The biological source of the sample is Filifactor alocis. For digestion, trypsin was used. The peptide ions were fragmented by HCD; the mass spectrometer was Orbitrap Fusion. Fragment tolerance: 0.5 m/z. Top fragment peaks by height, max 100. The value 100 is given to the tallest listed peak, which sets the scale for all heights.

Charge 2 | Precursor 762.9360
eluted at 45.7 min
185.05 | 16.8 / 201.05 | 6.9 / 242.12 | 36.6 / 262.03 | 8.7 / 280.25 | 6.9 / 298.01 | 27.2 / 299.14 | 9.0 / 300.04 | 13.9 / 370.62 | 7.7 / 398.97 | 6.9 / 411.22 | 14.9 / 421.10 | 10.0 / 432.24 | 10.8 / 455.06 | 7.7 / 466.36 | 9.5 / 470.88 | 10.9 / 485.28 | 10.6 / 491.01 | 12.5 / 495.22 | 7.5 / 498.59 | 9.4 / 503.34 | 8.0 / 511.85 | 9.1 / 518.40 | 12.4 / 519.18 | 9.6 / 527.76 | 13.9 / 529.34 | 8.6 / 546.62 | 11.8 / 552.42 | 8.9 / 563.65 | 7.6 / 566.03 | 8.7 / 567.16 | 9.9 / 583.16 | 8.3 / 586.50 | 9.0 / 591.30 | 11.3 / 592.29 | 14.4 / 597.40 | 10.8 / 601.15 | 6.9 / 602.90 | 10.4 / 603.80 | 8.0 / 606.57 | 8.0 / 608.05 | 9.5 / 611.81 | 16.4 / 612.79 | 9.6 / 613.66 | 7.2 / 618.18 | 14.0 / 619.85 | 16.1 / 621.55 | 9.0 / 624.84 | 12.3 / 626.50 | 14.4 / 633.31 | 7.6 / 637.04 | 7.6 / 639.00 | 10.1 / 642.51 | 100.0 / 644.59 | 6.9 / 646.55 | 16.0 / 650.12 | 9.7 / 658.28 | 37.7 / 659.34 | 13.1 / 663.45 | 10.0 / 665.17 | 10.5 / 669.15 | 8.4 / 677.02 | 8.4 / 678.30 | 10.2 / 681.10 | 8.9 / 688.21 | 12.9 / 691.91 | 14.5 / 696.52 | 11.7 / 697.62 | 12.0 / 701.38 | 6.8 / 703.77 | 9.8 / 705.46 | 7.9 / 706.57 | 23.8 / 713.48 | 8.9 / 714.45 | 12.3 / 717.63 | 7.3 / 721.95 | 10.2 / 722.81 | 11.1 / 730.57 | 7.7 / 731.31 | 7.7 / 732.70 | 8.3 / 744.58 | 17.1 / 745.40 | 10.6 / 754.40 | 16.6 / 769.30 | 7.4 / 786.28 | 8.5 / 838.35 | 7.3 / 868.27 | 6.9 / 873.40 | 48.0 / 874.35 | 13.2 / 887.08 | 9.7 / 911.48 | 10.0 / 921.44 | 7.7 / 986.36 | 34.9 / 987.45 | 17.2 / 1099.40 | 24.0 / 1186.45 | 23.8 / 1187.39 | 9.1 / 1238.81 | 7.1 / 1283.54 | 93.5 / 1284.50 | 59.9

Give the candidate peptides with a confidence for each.
LKPSIISQPEAVDK (0.99)

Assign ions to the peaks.
242.12 b2 | 262.03 y2 | 432.24 y4 | 633.31 y12-H2O²⁺ | 642.51 y12²⁺ | 658.28 y6 | 659.34 y6+i | 769.30 y7-NH3 | 786.28 y7 | 873.40 y8 | 874.35 y8+i | 986.36 y9 | 987.45 y9+i | 1099.40 y10 | 1186.45 y11 | 1187.39 y11+i | 1283.54 y12 | 1284.50 y12+i

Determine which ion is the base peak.
It is y12²⁺ at m/z 642.51: the last 12 residues (PSIISQPEAVDK), charge 2+.

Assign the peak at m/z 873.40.
The signal at m/z 873.40 corresponds to y8, namely the last 8 residues (SQPEAVDK), charge 1+.

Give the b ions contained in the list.
b2.